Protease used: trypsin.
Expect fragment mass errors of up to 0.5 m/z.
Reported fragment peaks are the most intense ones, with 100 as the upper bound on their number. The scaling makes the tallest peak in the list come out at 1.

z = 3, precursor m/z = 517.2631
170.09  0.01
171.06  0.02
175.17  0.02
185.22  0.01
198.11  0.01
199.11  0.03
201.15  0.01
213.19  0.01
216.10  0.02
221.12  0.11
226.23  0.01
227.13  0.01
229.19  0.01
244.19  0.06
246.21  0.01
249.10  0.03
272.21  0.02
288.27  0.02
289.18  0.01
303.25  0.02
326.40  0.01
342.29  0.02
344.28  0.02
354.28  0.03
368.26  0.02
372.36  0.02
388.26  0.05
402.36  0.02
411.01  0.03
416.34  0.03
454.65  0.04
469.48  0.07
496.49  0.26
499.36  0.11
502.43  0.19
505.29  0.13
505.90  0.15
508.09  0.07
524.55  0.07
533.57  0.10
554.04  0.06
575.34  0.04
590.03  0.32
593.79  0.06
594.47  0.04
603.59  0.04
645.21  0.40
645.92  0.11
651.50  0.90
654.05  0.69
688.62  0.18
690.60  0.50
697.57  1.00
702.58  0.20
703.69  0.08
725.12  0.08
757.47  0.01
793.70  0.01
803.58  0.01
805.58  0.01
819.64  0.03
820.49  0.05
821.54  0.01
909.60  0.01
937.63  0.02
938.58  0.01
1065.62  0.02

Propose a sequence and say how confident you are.
[Carbamidomethyl]-VSQIQSDHLFYR
Assignment confidence: fairly confident, 85%
Competing matches: none in contention

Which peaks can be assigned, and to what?
b2 244.19 | b3-H2O 354.28 | y5++ 368.26 | b3 372.36 | y7++ 469.48 | b9++ or y8++ 533.57 | y9++ 590.03 | y10++ 654.05 | b11++ or y11-H2O++ 688.62 | y11++ 697.57 | y7 937.63 | y7 isotope 938.58

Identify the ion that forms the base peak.
Assignment for m/z 697.57: y11++, i.e. the last 11 residues (SQIQSDHLFYR), charge 2+.

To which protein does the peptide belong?
Phosphoribosylamine--glycine ligase (purD, P65895), residues 393 to 404.

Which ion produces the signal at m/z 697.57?
The annotation at m/z 697.57 is y11++, which stands for the last 11 residues (SQIQSDHLFYR), charge 2+.

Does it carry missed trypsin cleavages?
Missed cleavages: none.